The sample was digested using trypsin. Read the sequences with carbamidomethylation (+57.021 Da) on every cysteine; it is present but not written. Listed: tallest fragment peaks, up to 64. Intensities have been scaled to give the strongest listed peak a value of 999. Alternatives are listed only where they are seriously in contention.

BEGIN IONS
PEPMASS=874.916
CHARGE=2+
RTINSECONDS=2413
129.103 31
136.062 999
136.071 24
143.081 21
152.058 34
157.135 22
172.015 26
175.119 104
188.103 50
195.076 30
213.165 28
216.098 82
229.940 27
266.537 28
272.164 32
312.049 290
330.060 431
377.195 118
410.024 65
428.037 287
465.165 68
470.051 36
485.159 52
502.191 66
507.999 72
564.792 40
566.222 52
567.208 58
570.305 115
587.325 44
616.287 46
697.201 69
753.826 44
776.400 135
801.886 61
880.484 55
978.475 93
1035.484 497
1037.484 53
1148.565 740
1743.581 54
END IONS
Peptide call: NTDNGVIGSDQTAVMAR [99%]
Mods: none; Chemical formula: C69H117N23O28S; Matched intensity: 37%; Bonds covered: 8 of 16; Stretches of unproven order: N1-T2, D3-G5, S9-D10, Q11-V14, M15-A16
Ions assigned: {"y1": 175.119, "a2": 188.103, "b2": 216.098, "y3": 377.195, "b5-NH3": 485.159, "b5": 502.191, "y7": 776.400, "y9": 978.475, "y10": 1035.484, "y11": 1148.565}